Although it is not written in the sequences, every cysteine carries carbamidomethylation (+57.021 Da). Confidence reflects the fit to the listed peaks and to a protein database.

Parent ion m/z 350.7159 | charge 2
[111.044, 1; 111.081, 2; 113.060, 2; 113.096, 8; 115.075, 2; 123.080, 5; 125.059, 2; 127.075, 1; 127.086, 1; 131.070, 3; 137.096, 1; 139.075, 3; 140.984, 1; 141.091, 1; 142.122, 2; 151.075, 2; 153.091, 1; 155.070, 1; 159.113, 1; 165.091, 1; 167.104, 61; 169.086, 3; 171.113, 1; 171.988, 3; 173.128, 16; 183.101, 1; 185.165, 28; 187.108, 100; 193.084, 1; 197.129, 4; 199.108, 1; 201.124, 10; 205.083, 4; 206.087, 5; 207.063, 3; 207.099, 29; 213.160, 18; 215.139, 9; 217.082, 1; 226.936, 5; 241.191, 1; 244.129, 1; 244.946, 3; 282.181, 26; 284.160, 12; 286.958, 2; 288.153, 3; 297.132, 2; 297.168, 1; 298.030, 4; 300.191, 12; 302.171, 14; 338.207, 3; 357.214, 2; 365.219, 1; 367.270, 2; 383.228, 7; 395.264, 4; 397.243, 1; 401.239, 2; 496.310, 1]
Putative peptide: IVSITPA
Probability correct: 85%
Next best: none in contention
Theoretical neutral mass: 699.4167 Da | Precursor error: +0.8 ppm | Matched intensity: 60% | Observed mass: 699.417 Da | Residues whose order the peaks leave open: I1-V2, P6-A7
Explained peaks:
187.108: y2
288.153: y3
401.239: y4
213.160: b2
300.191: b3
383.228: y4-18
282.181: b3-18
395.264: b4-18
496.310: b5-18
185.165: a2
171.113: int. TP-28
173.128: int. SI-28
197.129: int. IT-18
199.108: int. TP
201.124: int. SI
215.139: int. IT
284.160: int. SIT-18
302.171: int. SIT

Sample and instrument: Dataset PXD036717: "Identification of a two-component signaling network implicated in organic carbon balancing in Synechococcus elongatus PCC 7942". Source organism: Synechococcus elongatus PCC 7942 = FACHB-805. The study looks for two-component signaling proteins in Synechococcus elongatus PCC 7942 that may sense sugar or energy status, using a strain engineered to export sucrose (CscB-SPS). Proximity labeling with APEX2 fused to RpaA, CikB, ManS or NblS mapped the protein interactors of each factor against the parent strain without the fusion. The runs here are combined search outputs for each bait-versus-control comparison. Conditions of this sample: strain: PCC 7942; material: cells; genotype: sucrose export strain (CscB-SPS); extract: streptavidin-enriched biotinylated proteins; comparison: ManS-APEX2 bait versus parent strain without fusion. Protease: trypsin. The instrument used was Q Exactive. Multiply charged fragments may be listed at their singly charged m/z, since the data were charge-deconvoluted.